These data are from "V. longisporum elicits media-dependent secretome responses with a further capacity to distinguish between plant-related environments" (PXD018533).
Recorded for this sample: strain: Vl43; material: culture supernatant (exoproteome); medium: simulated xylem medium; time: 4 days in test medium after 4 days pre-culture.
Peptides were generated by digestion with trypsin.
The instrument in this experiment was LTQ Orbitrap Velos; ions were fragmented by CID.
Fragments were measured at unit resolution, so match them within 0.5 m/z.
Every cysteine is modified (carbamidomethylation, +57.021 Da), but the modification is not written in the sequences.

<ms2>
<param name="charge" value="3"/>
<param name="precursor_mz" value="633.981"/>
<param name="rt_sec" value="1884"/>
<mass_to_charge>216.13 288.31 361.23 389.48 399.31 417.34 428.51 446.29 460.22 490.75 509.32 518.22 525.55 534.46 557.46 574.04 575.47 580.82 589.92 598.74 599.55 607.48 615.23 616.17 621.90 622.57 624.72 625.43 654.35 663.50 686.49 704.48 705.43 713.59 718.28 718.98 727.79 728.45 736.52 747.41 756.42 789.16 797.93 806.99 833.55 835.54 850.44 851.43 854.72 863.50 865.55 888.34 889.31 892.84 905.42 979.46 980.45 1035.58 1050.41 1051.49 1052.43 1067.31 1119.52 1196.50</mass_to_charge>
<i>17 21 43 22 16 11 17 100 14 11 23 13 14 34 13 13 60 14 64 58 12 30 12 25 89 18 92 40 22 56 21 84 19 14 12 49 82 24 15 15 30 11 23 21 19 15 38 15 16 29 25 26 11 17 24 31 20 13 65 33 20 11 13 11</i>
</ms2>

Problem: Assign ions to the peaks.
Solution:
* 446.29 = y4
* 704.48 = y6
* 727.79 = b13(2+)
* 589.92 = b11-18(2+)
* 575.47 = y5
* 598.74 = b11(2+)
* 663.50 = b12(2+)
* 718.98 = b13-18(2+)
* 534.46 = b10(2+)
* 756.42 = b14(2+)
* 863.50 = b16(2+)
* 865.55 = b8
* 797.93 = b15-18(2+)
* 389.48 = y3
* 654.35 = b12-18(2+)
* 806.99 = b15(2+)
* 686.49 = y6-18
* 288.31 = y2
* 705.43 = y6+i
* 833.55 = y7
* 854.72 = b16-18(2+)
* 736.52 = b7
* 747.41 = b14-18(2+)
* 525.55 = b10-18(2+)
* 1035.58 = y9
* 557.46 = y5-18
* 1196.50 = b11
* 490.75 = b9(2+)
* 417.34 = b4-18 or y7(2+)

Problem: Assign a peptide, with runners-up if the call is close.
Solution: VVHVTSLEDSEEEGTLR (prob. 0.99)

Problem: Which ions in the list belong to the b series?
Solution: b7, b8, b9, b10, b11, b12, b13, b14, b15 and b16.

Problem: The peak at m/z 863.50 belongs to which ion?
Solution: The ion b16(2+) accounts for m/z 863.50: the first 16 residues (VVHVTSLEDSEEEGTL), charge 2+.

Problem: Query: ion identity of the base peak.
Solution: It is y4 at m/z 446.29: the last 4 residues (GTLR), charge 1+.